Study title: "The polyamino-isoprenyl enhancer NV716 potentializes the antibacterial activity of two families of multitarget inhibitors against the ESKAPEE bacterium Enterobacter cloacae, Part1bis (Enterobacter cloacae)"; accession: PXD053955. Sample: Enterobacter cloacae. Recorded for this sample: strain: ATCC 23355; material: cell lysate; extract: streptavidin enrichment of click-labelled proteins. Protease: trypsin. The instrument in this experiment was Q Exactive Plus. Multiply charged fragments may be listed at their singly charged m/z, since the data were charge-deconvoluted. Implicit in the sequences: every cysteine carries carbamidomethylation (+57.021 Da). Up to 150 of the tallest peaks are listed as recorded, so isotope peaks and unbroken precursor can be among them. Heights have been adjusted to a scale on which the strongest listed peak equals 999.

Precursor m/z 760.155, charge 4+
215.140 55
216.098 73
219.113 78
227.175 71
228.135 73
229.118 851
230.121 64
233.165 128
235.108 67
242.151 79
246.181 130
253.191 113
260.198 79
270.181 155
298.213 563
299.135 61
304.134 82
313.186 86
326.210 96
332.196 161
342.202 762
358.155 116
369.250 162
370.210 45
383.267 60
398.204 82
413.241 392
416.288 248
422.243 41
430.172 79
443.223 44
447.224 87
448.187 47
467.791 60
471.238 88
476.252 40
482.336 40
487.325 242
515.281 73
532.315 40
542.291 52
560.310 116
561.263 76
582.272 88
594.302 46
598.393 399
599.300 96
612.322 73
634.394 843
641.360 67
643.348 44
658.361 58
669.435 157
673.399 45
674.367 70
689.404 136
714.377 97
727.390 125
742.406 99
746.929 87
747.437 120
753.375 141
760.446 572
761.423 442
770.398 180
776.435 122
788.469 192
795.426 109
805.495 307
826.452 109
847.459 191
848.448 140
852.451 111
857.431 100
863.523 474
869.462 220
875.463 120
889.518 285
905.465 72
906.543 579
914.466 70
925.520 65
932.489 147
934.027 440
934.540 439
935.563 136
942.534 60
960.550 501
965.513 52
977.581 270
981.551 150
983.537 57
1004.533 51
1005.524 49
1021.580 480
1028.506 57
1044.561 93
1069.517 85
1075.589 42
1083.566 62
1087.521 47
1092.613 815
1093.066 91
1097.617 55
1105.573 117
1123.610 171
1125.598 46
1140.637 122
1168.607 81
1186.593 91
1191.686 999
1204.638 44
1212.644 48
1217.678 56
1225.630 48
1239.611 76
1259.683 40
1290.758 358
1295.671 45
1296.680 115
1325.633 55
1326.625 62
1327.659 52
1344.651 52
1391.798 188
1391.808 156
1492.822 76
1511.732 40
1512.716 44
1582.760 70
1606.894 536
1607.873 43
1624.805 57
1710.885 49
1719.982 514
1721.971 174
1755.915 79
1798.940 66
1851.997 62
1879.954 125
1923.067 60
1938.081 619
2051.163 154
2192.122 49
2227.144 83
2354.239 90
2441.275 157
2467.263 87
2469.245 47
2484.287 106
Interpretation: ALLAGQSGISLIDHFDTSAYATK(+43.01)FAGLVK - 90%
Mods: carbamylation on K23; Formula: C138H217N35O42; Calculated mass: 3036.5920 Da; Share of listed intensity explained: 26%; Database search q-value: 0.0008; Precursor neutral mass: 3036.591 Da; Stretches of unproven order: A1-L3, G5-Q6, G8-I9, S10-A19, G26-L27, V28-K29
Labelled peaks: 246.181 y2 +VK, 416.288 y4 +GL, 487.325 y5 +A, 634.394 y6 +F, 805.495 y7 +K(+43.01), 906.543 y8 +T, 977.581 y9 +A, 1140.637 y10 +Y, 2227.144 y20, 2484.287 y23 +SGI, 298.213 b3 +ALL, 369.250 b4 +A, 641.360 b7 +GQS, 788.469 y7-NH3, 889.518 y8-NH3, 960.550 y9-NH3, 1123.610 y10-NH3, 1105.573 y20-NH3 2+, 2467.263 y23-NH3, 905.465 b18-NH3 2+, 1879.954 b19-H2O, 242.151 internal LAG, 270.181 internal GLV, 342.202 internal LID, 370.210 internal LAGQ